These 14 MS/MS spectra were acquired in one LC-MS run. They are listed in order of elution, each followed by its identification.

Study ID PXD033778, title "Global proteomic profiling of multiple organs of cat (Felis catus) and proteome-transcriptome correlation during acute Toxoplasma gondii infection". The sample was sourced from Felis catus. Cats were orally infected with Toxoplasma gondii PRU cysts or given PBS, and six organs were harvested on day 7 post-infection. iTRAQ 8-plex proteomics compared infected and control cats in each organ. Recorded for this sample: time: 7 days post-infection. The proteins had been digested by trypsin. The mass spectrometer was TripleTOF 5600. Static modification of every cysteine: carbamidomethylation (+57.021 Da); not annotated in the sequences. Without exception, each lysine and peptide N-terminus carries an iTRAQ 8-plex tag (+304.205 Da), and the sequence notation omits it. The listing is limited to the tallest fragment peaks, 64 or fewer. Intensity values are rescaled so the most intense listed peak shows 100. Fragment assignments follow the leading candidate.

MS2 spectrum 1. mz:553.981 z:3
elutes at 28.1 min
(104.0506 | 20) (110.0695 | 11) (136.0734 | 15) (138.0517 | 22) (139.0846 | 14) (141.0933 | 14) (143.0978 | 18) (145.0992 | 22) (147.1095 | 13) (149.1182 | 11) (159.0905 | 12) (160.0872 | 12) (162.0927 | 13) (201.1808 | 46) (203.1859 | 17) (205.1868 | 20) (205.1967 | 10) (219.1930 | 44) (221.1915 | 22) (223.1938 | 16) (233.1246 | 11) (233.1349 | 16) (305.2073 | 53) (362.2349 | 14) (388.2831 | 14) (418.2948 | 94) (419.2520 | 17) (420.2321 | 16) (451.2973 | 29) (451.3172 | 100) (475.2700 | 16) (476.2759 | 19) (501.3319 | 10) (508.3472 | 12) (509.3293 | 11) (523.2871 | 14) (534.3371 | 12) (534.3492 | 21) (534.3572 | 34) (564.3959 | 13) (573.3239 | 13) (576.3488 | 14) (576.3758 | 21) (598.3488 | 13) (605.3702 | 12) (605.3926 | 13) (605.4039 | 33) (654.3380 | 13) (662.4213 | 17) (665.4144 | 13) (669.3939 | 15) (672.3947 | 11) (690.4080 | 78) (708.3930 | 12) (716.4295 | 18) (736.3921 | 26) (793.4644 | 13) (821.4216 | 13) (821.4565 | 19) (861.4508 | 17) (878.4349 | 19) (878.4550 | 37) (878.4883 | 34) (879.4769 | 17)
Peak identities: 451.32 (y1), 418.29 (b1), 690.41 (b4), 878.46 (b6), 534.36 (y2-CH4SO), 576.38 (b3), 104.05 (immonium M), 821.46 (b5), 861.45 (b6-NH3), 669.39 (y3), 598.35 (y2), 605.39 (y3-CH4SO), 672.39 (b4-H2O), 501.33 (b2-H2O)
Possible identities: {"ITGNMGLAM[+15.9949]K": "almost certain"}

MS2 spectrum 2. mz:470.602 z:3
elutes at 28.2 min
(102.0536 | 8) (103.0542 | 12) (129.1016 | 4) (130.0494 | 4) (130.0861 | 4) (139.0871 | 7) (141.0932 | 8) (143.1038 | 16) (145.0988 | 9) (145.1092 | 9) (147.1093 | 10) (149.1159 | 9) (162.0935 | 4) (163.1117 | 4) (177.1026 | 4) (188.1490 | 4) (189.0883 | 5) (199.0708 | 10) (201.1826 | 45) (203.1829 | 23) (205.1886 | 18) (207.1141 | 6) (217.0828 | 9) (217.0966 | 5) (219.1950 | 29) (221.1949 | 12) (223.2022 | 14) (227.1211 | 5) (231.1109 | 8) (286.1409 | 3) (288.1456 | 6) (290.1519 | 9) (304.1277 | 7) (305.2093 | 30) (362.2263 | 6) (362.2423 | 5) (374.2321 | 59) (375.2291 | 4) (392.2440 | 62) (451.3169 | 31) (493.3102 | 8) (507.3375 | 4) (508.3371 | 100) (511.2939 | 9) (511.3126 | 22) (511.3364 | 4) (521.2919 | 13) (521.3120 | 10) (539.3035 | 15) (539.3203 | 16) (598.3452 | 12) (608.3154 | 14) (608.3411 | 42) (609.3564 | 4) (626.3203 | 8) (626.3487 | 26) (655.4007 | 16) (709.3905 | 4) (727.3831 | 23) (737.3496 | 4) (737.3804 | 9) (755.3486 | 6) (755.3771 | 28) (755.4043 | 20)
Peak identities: 508.34 (y2), 392.24 (b1), 608.34 (b3-H2O), 451.32 (y1), 305.21 (intact tag), 755.38 (b4), 626.35 (b3), 511.31 (a2), 539.32 (b2), 655.40 (y3), 598.35 (a3), 521.31 (b2-H2O), 737.38 (b4-H2O), 102.05 (immonium E)
Possible identities: {"SFSEFGK": "almost certain"}

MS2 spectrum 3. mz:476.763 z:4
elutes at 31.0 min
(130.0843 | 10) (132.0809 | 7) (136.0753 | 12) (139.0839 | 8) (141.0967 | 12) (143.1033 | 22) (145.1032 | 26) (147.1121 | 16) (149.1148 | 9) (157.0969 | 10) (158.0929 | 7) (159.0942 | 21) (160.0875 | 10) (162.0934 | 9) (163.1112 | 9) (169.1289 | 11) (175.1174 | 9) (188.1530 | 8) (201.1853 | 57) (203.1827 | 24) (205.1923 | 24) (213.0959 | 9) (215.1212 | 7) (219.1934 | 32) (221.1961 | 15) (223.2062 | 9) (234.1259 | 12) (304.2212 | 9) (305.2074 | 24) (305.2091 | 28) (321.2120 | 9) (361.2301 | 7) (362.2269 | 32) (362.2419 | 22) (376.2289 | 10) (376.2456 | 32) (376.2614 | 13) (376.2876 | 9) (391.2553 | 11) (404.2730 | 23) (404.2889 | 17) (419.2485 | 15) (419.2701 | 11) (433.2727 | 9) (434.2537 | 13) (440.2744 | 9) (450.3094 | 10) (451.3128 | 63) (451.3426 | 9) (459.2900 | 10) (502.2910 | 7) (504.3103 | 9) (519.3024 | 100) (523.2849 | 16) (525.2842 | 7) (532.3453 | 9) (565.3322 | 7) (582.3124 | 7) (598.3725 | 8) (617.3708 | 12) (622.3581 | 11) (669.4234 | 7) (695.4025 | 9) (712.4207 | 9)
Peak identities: 451.31 (y1), 362.23 (b1), 159.09 (immonium W), 459.29 (b2), 669.42 (b4), 525.28 (y7^2)
Possible identities: {"GPPLWEEDPGAK": "highly likely"}

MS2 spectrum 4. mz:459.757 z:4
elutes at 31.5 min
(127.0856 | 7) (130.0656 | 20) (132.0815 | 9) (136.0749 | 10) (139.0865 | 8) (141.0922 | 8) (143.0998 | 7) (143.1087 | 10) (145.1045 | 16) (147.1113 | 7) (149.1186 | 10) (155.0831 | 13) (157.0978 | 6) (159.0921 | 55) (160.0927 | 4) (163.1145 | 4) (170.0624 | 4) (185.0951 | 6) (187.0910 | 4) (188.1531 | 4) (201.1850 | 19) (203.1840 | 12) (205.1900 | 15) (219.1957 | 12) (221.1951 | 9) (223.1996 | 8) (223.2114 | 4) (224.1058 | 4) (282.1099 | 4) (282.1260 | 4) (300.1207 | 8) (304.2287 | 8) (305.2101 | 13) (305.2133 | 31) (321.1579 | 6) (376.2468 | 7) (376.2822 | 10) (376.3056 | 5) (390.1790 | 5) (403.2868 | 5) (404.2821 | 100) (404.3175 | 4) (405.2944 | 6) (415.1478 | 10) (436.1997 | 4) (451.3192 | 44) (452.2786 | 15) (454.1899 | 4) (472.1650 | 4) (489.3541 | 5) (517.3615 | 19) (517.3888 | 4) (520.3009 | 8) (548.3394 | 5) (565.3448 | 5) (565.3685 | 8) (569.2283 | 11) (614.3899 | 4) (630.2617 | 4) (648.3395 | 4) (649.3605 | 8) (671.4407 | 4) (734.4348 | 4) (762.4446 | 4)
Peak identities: 404.28 (b1), 159.09 (immonium W), 451.32 (y1), 305.21 (intact tag), 517.36 (b2), 415.15 (internal-PSDD), 300.12 (internal-PSD), 548.34 (y2-NH3), 282.11 (internal-PSD-H2O), 671.44 (b4)
Possible identities: {"VLPGPSDDWNK": "almost certain"}

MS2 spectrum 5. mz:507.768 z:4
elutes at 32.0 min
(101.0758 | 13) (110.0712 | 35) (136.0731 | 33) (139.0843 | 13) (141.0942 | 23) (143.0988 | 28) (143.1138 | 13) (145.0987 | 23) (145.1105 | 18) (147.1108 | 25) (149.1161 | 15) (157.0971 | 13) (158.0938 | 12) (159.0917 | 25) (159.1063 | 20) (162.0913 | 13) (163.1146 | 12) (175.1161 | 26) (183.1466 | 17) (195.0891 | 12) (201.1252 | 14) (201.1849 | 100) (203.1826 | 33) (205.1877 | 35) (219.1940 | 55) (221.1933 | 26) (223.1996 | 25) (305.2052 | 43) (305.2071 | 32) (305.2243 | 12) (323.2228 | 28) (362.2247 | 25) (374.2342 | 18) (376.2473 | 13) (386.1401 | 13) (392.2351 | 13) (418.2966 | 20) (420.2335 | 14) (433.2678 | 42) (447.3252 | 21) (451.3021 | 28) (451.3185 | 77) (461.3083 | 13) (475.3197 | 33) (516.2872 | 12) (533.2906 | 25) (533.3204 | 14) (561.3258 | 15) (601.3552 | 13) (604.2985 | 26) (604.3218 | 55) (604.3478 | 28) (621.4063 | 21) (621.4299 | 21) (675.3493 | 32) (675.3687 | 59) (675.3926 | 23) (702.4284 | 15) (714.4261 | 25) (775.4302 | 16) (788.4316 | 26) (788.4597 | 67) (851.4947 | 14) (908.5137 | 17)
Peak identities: 433.27 (b1), 110.07 (immonium H), 675.35 (b3-NH3), 175.12 (y1), 714.43 (y6), 908.51 (y8), 561.33 (b2), 851.49 (y7), 158.09 (y1-NH3)
Possible identities: {"QQMADLEGHLQAVQR": "highly likely"}

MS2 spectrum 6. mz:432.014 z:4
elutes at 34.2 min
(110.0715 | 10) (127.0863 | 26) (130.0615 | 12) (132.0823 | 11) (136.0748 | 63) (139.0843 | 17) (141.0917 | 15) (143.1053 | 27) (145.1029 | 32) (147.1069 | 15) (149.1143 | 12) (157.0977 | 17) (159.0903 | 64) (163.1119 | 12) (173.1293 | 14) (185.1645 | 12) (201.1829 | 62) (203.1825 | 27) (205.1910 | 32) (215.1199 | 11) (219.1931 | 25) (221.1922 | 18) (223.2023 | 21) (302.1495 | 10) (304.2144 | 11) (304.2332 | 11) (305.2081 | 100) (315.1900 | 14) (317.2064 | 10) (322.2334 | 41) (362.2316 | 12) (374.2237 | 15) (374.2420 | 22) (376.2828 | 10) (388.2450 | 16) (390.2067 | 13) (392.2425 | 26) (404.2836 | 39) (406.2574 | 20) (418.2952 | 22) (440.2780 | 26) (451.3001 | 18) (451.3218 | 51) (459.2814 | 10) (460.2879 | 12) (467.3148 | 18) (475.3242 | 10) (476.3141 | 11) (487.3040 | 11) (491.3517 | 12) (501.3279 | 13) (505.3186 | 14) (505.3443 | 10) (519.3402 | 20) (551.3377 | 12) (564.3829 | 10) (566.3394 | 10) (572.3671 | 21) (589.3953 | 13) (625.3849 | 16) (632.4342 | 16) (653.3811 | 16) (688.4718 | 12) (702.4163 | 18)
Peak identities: 451.32 (y1), 392.24 (b1), 702.42 (b4-H2O), 625.38 (y3)
Possible identities: {"SLQSLLGPSSK": "highly likely"}

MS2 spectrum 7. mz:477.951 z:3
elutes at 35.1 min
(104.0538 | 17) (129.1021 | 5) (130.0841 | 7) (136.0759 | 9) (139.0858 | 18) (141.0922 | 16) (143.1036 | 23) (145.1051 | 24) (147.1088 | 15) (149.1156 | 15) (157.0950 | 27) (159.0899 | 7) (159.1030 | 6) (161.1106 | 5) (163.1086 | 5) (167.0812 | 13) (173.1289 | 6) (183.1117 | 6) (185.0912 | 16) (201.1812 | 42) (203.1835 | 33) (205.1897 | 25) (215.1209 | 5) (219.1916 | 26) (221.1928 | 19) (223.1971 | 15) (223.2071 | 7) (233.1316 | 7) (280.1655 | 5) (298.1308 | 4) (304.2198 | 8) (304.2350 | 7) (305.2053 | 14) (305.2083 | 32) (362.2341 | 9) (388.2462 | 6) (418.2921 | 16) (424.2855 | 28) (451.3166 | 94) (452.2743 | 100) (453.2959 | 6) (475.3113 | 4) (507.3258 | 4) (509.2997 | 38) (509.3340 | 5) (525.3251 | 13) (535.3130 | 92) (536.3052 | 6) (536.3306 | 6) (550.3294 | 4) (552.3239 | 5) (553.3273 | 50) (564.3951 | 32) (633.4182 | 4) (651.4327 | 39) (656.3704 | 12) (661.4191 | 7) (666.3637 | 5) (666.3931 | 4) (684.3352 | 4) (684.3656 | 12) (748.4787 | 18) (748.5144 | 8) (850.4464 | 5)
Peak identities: 452.27 (b1), 451.32 (y1), 535.31 (b2-H2O), 553.33 (b2), 651.43 (y3), 305.21 (intact tag), 564.40 (y2), 424.29 (a1), 157.10 (internal-PS-CO), 748.48 (y4), 104.05 (immonium M), 185.09 (internal-PS), 167.08 (internal-PS-H2O), 525.33 (a2), 684.37 (b3), 656.37 (a3), 850.45 (b5-H2O), 666.36 (b3-H2O), 633.42 (y3-H2O)
Possible identities: {"FTMPSLK": "almost certain"}

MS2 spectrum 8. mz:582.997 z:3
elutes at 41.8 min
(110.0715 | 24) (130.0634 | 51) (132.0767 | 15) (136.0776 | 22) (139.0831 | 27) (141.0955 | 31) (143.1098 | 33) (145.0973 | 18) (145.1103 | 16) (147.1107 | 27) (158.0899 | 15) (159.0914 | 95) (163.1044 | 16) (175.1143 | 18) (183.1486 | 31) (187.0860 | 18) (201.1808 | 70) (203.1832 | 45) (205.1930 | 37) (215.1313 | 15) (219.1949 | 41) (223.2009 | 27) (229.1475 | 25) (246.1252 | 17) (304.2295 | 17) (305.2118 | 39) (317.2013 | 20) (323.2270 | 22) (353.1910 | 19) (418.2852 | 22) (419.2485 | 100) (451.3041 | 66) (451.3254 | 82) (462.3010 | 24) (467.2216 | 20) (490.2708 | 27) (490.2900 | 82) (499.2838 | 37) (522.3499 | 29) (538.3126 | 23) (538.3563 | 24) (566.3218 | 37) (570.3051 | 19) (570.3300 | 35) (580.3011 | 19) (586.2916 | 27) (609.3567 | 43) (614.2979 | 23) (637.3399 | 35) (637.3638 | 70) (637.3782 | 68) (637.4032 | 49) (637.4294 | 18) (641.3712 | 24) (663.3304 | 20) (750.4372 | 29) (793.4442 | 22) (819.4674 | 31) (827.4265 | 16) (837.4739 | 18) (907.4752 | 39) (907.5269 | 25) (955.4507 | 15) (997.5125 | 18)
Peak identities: 419.25 (b1), 159.09 (immonium W), 451.33 (y1), 490.29 (b2), 637.36 (b3), 637.40 (y2), 609.36 (a3), 305.21 (intact tag), 499.28 (y5^2), 819.47 (b5-H2O), 750.44 (b4), 490.27 (y5-H2O^2), 462.30 (a2), 837.47 (b5), 997.51 (b6)
Possible identities: {"NAFISCIWK": "almost certain"}

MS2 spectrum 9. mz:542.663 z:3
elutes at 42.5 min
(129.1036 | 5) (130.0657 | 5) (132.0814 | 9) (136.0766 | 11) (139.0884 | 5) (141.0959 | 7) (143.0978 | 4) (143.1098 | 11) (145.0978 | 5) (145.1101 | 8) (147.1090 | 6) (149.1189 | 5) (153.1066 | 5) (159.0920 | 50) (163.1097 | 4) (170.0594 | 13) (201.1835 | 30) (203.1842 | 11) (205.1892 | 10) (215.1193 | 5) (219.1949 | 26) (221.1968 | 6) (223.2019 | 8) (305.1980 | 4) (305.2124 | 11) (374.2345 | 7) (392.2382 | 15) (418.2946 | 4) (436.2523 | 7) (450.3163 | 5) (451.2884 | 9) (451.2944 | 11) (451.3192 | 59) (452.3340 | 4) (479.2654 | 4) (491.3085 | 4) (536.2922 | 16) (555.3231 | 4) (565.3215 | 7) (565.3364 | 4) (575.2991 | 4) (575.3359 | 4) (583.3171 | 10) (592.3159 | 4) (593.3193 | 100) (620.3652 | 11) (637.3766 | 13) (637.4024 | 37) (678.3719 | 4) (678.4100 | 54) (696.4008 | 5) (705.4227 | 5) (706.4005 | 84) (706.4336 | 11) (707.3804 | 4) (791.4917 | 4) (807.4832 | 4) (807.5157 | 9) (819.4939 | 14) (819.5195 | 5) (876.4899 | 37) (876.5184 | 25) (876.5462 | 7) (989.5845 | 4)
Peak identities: 593.32 (b4), 706.40 (b5), 451.32 (y1), 678.41 (a5), 159.09 (immonium W), 637.40 (y2), 876.52 (b7), 536.29 (b3), 392.24 (b1), 819.49 (b6), 305.21 (intact tag), 620.37 (y2-NH3), 451.29 (a2), 807.52 (y4), 565.32 (a4), 791.49 (a6), 989.58 (b8), 575.30 (b4-H2O)
Possible identities: {"SSGGLLGLWK": "almost certain"}

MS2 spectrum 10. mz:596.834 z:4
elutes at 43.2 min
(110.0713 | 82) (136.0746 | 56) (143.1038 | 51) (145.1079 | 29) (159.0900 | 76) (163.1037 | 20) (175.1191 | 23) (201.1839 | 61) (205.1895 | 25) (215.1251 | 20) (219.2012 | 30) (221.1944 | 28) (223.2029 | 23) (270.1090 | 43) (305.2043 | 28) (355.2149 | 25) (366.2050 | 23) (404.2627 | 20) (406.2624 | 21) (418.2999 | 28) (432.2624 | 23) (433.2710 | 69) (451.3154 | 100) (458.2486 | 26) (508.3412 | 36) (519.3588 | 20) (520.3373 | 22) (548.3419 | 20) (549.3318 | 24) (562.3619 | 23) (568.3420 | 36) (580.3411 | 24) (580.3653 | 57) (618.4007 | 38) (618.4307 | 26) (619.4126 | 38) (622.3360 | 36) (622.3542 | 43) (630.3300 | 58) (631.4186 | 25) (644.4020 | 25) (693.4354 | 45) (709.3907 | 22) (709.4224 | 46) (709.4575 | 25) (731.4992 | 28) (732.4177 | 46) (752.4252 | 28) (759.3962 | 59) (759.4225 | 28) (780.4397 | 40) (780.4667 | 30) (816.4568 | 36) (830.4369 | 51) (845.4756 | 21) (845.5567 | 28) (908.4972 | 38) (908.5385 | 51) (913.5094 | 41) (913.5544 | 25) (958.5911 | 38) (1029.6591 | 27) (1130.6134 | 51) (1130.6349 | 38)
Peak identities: 159.09 (immonium W), 630.33 (b8^2), 913.51 (y9), 1130.63 (b7), 816.46 (y8), 759.42 (y7), 644.40 (y6), 175.12 (y1), 432.26 (y4)
Possible identities: {"WRPIASDEIVPGDIVSIGR": "highly likely"}

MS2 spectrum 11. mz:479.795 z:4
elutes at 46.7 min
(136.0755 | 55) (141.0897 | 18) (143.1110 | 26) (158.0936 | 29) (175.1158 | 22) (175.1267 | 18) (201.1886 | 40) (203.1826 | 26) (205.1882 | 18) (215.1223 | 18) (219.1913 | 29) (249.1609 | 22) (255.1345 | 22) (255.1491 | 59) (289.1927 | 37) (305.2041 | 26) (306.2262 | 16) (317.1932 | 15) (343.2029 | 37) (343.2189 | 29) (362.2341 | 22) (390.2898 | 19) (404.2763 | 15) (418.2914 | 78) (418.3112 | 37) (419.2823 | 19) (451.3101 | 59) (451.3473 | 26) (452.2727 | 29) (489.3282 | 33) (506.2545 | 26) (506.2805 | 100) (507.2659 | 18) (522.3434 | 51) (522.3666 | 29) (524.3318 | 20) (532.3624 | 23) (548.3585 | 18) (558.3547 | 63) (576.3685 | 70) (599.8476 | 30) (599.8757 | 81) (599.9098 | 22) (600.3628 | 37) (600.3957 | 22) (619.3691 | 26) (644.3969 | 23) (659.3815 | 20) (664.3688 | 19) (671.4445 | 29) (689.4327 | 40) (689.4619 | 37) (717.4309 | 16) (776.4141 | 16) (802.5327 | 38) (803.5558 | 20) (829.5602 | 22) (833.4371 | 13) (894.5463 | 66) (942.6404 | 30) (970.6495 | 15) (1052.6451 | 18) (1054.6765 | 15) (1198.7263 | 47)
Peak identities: 599.88 (b8^2), 418.29 (b1), 136.08 (immonium Y), 1198.73 (b8), 343.20 (y3), 158.09 (y1-NH3), 619.37 (y11-H2O^2), 644.40 (b3-NH3), 175.12 (y1), 390.29 (a1), 833.44 (y7)
Possible identities: {"LSRPVILDVLYAPR": "almost certain"}

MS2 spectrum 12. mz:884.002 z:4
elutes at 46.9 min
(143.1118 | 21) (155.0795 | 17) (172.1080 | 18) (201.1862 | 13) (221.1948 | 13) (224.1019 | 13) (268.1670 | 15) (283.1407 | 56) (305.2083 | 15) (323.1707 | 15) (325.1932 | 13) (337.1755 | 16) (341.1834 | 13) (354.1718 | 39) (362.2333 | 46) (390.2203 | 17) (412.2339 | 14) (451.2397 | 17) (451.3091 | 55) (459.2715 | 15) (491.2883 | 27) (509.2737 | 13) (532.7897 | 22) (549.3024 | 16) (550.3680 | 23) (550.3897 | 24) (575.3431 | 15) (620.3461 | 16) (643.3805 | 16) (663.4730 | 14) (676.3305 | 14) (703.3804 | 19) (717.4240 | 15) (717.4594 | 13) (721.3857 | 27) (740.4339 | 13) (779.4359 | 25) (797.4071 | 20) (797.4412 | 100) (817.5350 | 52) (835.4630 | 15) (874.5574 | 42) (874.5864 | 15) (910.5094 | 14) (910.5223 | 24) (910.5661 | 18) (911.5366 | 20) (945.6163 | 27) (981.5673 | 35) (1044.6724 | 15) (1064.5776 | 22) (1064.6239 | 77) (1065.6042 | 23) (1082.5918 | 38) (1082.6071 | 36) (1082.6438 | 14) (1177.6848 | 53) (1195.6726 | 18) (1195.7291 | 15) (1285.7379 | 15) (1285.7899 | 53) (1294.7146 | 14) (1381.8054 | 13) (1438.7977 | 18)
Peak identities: 797.44 (b6), 1064.62 (b9-H2O), 283.14 (internal-PGQ), 1177.68 (b10-H2O), 1285.79 (y11), 817.54 (y5), 362.23 (b1), 874.56 (y6), 1082.61 (b9), 981.57 (b8), 945.62 (y7), 779.44 (b6-H2O), 550.39 (y2), 910.52 (b7), 1438.80 (b13), 155.08 (internal-PG), 549.30 (internal-PPPSGI), 643.38 (y11^2), 1044.67 (y8), 268.17 (internal-PGL), 663.47 (y3), 1381.81 (b12), 740.43 (b5), 341.18 (internal-PGSV)
Possible identities: {"GPPPSGIATLVSGIAGGGTPGQAPGSVAGPGLVK": "highly likely"}

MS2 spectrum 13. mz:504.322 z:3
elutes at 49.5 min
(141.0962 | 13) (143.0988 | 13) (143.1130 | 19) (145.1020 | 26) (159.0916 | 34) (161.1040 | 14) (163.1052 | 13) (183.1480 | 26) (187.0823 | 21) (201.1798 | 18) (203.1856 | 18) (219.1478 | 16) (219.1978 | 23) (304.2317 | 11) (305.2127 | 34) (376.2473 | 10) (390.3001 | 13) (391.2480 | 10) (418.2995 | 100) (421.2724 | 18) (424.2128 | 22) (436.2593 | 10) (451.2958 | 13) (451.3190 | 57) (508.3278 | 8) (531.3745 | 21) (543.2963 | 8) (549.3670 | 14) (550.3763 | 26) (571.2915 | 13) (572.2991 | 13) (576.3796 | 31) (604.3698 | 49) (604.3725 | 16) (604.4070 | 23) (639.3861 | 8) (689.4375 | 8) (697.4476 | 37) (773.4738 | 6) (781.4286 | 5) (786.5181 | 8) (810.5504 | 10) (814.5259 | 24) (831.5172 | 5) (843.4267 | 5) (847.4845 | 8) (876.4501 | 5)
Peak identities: 418.30 (b1), 451.32 (y1), 697.45 (y3), 305.21 (intact tag), 159.09 (immonium W), 576.38 (a2), 550.38 (y2), 814.53 (b4), 604.37 (b2), 390.30 (a1), 810.55 (y4), 786.52 (a4)
Possible identities: {"LWPLFVK": "almost certain"}

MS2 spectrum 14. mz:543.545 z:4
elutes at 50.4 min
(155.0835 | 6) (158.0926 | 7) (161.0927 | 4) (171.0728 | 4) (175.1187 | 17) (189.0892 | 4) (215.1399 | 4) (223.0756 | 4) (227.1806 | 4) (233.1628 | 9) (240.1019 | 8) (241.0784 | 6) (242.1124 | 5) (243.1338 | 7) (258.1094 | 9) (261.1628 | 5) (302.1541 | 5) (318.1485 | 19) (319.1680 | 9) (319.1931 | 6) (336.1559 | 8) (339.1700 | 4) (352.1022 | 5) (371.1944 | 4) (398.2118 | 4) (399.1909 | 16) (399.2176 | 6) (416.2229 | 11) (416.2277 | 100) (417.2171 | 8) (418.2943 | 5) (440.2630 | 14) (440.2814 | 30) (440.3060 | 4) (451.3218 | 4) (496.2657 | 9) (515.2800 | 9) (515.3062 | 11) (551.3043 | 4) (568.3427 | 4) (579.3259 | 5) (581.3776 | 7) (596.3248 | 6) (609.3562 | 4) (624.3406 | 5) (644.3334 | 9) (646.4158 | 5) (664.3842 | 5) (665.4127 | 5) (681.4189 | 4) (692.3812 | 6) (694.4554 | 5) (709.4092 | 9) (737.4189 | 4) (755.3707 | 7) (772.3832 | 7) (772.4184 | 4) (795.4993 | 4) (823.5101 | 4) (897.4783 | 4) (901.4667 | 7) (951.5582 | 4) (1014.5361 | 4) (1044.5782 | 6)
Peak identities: 175.12 (y1), 399.19 (y4-NH3), 416.22 (y4), 319.17 (y3), 644.33 (y6), 772.38 (y7), 158.09 (y1-NH3), 755.37 (y7-NH3), 1044.58 (b6), 398.21 (y4-H2O), 1014.54 (y9)
Possible identities: {"TSFIQYLLEQEVPGSR": "highly likely"}